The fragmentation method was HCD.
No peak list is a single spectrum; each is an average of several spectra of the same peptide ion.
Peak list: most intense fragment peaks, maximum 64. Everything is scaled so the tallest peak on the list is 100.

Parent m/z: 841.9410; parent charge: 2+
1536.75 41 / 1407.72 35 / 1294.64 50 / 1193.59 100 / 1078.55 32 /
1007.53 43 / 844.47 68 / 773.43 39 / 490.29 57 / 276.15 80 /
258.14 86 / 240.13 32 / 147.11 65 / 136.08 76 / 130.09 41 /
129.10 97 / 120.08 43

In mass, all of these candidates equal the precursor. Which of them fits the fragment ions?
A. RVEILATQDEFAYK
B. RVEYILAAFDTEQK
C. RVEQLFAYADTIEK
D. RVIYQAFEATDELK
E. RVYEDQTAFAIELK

Answer C: RVEQLFAYADTIEK. b and y ion matches: 2 for A, 2 for B, 10 for C, 5 for D and 3 for E.

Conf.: near certain
Matched peaks:
b10	1193.59
y1-18	129.10
y2-18	258.14
y2	276.15
imm Y	136.08
b7	844.47
y1	147.11
y4	490.29
b11	1294.64
imm F	120.08
b8	1007.53
b13	1536.75
y1-17	130.09
b6	773.43
b12	1407.72